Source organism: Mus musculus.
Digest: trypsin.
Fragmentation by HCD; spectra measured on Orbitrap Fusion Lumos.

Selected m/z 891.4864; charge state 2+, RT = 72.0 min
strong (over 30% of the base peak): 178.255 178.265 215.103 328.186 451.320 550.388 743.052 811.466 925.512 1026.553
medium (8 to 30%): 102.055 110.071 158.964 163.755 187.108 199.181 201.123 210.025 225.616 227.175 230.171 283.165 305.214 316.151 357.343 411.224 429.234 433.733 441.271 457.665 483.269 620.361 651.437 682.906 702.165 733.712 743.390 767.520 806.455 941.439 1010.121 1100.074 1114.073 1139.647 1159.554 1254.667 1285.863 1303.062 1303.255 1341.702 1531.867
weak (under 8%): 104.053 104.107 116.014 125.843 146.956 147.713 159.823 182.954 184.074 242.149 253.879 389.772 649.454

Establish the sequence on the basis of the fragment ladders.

In neutral form, the 2+ precursor at m/z 891.4864 has a mass of 1780.958 Da.

For the y series, read from the C-terminus and start from water plus a proton (19.018):
y1 451.320: +432.302 = K(+304.21)
y2 550.388: +99.068 = V
y3 651.437: +101.049 = T
y4 811.466: +160.029 = C(+57.02)
y5 925.512: +114.046 = N
y6 1026.553: +101.041 = T
y7 1139.647: +113.094 = L/I
y8 1254.667: +115.020 = D
y9 1341.702: +87.035 = S
Mass difference, last y ion to MH+: 440.26 = a stretch of undetermined residues

Reading from the N-terminal end, the b series starts at a proton (1.007):
b2 215.103: +214.096 = a gap consistent with D + V
b3 328.186: +113.083 = L/I
b4 441.271: +113.085 = L/I

Reading, N- to C-terminus: (214.096 Da)LLSDLTNC(+57.02)TVK(+304.21) (unresolved stretches are given as masses). Mass does not tell L from I, so L stands for either.

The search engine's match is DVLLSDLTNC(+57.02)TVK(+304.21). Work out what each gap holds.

214.096 Da is DV, whose residues add up to 214.095.
Total: 1780.957 Da calculated, 1780.958 Da from the precursor.

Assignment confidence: confident, 99%
Marked peaks: 451.32 is y1; 215.10 is b2; 328.19 is b3; 811.47 is y4; 925.51 is y5; 1026.55 is y6; 550.39 is y2; 651.44 is y3; 187.11 is a2; 305.21 is intact tag; 429.23 is internal-LLSD; 1139.65 is y7; 441.27 is b4; 199.18 is internal-LL-CO; 201.12 is internal-LS; 1254.67 is y8; 227.18 is internal-LL; 1341.70 is y9; 316.15 is internal-LSD